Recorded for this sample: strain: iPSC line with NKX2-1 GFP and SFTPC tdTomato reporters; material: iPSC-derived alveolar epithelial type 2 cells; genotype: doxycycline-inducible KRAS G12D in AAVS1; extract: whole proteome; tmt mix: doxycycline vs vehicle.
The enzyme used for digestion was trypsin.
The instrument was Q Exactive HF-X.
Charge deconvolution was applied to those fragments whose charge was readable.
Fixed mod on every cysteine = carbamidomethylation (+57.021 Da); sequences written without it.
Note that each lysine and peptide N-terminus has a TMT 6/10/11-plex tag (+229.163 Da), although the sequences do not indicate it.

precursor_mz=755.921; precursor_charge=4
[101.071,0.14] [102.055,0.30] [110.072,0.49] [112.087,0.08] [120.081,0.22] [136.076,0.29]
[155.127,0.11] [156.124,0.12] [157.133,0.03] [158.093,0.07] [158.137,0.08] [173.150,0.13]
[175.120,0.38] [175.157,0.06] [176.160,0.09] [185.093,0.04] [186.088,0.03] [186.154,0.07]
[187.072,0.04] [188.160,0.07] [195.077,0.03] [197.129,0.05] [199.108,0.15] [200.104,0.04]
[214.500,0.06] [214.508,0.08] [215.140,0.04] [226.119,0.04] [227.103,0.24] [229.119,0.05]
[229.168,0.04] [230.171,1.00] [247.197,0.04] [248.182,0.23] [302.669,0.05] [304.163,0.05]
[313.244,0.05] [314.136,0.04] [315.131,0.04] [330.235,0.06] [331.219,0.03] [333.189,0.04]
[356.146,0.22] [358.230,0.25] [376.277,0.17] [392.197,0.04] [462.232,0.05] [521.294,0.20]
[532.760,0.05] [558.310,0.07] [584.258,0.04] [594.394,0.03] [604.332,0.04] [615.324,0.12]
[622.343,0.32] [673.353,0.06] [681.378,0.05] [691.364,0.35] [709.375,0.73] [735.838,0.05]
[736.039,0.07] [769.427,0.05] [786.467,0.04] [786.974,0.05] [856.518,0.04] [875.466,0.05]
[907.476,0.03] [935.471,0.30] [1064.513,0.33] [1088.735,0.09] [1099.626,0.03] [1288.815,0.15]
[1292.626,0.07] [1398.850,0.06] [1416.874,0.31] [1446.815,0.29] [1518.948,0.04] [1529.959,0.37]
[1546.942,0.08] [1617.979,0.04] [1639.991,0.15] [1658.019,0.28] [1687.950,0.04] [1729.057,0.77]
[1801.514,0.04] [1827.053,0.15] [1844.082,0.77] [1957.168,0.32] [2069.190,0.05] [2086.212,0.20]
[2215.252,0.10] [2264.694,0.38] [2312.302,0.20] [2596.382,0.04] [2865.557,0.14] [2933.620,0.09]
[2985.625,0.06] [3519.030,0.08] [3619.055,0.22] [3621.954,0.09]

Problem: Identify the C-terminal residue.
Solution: Arginine, symbol R.

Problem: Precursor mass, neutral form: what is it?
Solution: A neutral mass of 3019.655 Da follows from (m/z − 1.00728) × 4.

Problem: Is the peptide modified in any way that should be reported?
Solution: No modifications to list.

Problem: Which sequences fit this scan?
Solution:
1. QYTSPEEIDAQLQAEKQKAR (99%)

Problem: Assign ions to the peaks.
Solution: 230.171 is tag ion, 1729.057 is y11+, 1844.082 is y12+, 709.375 is b4+, 175.120 is y1+, 1529.959 is y9+, 691.364 is b4-H2O+, 1064.513 is b7+, 622.343 is b3+, 1957.168 is y13+, 1416.874 is y8+, 102.055 is Imm-E, 935.471 is b6+, 136.076 is Imm-Y, 1658.019 is y10+, 358.230 is b1+, 227.103 is int. PE, 356.146 is int. PEE, 2086.212 is y14+, 521.294 is b2+, 2312.302 is y16+, 1827.053 is y12-NH3+, 199.108 is int. PE-CO, 1288.815 is y7+, 101.071 is Imm-Q, 2215.252 is y15+, 1088.735 is y5+, 112.087 is Imm-R-NH3, 1292.626 is b9+, 158.093 is y1-NH3+, 330.235 is a1+, 229.119 is int. ID, 681.378 is a4+, 2069.190 is y14-NH3+, 185.093 is int. SP, 856.518 is y11-NH3++, 187.072 is int. DA, 315.131 is int. DAQ, 314.136 is int. SPE, 200.104 is int. AQ, 584.258 is int. PEEID, 604.332 is b3-H2O+, 1099.626 is y15-NH3++, 907.476 is a6+

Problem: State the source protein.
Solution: 28 kDa heat- and acid-stable phosphoprotein (PDAP1, Q13442), residues 16 to 35.

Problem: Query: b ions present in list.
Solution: b1, b2, b3, b4, b6, b7 and b9.